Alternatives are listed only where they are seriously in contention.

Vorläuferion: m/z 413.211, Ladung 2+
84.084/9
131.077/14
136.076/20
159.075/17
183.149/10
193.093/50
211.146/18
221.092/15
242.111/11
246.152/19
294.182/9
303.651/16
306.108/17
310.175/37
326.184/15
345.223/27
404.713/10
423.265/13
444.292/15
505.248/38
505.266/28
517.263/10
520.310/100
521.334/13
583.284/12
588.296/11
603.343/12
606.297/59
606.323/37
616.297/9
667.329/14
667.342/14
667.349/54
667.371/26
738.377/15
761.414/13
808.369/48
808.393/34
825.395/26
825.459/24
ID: SAM(ox)PIYK (99%)
Calculated monoisotopic mass: 824.4102 Da
Matched intensity: 32%
Bond coverage: 5 of 6
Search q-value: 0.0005
From protein: Triosephosphate isomerase (tpiA, A0AAE7ASB8)
Taxon: Helicobacter pylori
Observed mass: 824.407 Da
Order not shown by the fragments: Y6-K7
Peaks accounted for:
Y immonium	136.08
b2	159.08
b3-CH4SO	242.11
b3	306.11
y2	310.18
y3	423.27
y4	520.31
y5-CH4SO	603.34
y5	667.35
y6	738.38

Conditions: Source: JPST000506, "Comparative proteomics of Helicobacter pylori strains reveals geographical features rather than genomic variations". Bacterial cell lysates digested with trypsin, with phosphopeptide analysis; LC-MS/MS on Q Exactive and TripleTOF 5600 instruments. Experimental condition: organism: Helicobacter pylori. Enzyme: trypsin.